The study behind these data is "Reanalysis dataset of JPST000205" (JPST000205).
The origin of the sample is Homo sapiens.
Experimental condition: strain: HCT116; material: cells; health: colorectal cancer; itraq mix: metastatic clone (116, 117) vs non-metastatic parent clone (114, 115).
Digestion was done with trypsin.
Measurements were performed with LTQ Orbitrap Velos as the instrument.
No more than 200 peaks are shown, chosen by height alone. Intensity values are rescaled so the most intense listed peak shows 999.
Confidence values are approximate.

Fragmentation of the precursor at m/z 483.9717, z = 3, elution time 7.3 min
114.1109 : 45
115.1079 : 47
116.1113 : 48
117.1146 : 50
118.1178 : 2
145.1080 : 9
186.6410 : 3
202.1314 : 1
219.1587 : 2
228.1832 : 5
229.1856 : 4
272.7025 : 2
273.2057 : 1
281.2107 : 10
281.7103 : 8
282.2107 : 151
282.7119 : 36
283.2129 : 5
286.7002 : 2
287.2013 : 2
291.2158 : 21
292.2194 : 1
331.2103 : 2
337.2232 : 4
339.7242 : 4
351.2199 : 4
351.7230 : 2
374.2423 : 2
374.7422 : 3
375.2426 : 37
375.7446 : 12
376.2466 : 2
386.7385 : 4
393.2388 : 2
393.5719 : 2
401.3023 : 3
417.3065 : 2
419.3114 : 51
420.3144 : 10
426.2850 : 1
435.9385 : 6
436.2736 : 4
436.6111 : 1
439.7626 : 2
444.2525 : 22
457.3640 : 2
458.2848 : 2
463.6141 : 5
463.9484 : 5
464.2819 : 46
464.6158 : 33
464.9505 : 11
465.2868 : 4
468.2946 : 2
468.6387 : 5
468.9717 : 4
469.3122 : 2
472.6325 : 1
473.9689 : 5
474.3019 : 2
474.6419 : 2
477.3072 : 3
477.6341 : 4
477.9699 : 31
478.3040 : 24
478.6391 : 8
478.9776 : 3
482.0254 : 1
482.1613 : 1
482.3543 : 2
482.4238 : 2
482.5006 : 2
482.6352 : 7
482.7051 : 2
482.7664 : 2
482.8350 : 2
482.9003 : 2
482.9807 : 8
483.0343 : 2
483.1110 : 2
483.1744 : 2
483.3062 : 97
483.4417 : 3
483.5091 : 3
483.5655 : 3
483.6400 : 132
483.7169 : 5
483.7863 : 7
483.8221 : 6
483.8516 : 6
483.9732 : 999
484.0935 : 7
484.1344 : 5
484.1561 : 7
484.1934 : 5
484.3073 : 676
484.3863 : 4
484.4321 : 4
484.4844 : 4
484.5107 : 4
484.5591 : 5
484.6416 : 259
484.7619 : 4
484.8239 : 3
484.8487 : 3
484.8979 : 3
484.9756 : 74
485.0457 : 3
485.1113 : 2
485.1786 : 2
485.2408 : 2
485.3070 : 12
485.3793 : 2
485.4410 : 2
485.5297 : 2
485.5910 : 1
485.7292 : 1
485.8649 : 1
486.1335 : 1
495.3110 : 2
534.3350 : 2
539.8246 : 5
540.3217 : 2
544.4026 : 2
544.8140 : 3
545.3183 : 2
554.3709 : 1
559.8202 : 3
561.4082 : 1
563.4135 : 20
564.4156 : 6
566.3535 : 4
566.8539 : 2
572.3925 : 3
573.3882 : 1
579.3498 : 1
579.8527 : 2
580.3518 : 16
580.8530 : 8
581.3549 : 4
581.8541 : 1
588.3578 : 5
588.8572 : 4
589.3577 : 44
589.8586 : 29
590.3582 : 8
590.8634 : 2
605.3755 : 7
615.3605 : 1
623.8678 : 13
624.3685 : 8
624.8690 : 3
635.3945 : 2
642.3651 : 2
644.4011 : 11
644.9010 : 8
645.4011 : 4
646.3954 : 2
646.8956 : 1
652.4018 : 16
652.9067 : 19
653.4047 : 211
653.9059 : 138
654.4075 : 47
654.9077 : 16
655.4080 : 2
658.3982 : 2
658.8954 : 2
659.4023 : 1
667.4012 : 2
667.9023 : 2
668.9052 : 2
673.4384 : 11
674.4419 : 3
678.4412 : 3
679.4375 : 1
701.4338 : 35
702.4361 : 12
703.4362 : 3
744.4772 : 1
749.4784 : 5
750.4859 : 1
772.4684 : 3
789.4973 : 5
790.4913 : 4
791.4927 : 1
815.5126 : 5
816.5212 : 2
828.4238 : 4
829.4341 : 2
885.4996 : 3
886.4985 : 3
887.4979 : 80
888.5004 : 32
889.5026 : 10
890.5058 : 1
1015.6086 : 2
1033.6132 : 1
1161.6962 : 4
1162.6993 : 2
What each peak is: tag reporter = 114.1109 | tag reporter = 115.1079 | tag reporter = 116.1113 | tag reporter = 117.1146 | tag reporter M+1 = 118.1178 | intact tag = 145.1080 | y1-H2O = 273.2057 | y2^2+ = 282.2107 | y2^2+ M+1 = 282.7119 | y2^2+ M+2 = 283.2129 | y1 = 291.2158 | y1 M+1 = 292.2194 | y3-NH3^2+ = 331.2103 | y3^2+ = 339.7242 | b4^2+ = 386.7385 | b5^2+ = 444.2525 | prec-H2O^3+ = 477.9699 | prec-H2O^3+ M+1 = 478.3040 | prec-H2O^3+ M+2 = 478.6391 | prec-H2O^3+ M+3 = 478.9776 | prec^3+ = 483.9732 | y2 = 563.4135 | y2 M+1 = 564.4156 | b6^2+ = 580.3518 | b6^2+ M+1 = 580.8530 | b6^2+ M+2 = 581.3549 | b6^2+ M+3 = 581.8541 | y3 = 678.4412 | a4 = 744.4772 | b4 = 772.4684 | b5 = 887.4979 | b5 M+1 = 888.5004 | b5 M+2 = 889.5026 | b5 M+3 = 890.5058
Putative IDs:
* (itraq4)-FK(itraq4)AHDK(itraq4)K(itraq4), probability 45%
* (itraq4)-FK(itraq4)HADK(itraq4)K(itraq4), probability 30%
Two adjacent residues could be the other way round.
Neutral mass: 1448.893 Da